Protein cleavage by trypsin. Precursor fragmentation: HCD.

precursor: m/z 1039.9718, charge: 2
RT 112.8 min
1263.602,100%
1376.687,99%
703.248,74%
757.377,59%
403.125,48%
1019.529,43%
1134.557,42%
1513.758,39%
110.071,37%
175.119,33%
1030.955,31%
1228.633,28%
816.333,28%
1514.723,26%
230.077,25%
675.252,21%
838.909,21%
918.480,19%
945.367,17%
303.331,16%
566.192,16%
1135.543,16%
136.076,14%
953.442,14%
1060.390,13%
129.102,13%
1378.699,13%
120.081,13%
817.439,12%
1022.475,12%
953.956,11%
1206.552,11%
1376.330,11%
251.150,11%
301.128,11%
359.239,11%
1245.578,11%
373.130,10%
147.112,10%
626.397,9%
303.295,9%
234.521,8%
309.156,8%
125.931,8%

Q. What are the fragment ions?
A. 1263.602 y11+ | 1376.687 y12+ | 703.248 b5+ | 757.377 y13++ | 403.125 b3+ | 1019.529 y9+ | 1134.557 y10+ | 1513.758 y13+ | 110.071 immonium H | 175.119 y1+ | 1030.955 parent-H2O++ | 816.333 b6+ | 230.077 internal-ND | 675.252 a5+ | 838.909 y14++ | 918.480 y8+ | 945.367 b7+ | 566.192 b4+ | 136.076 immonium Y | 953.442 y16++ | 1060.390 b8+ | 817.439 y7+ | 251.150 internal-HL | 301.128 internal-YH | 359.239 y3+ | 1245.578 y11-H2O+

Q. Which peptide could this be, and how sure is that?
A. (+42.01)-MNDYHLEDTTSELEALR (99%)

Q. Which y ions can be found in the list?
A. y1, y3, y7, y8, y9, y10, y11, y12, y13, y14 and y16.

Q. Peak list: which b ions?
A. b3, b4, b5, b6, b7 and b8.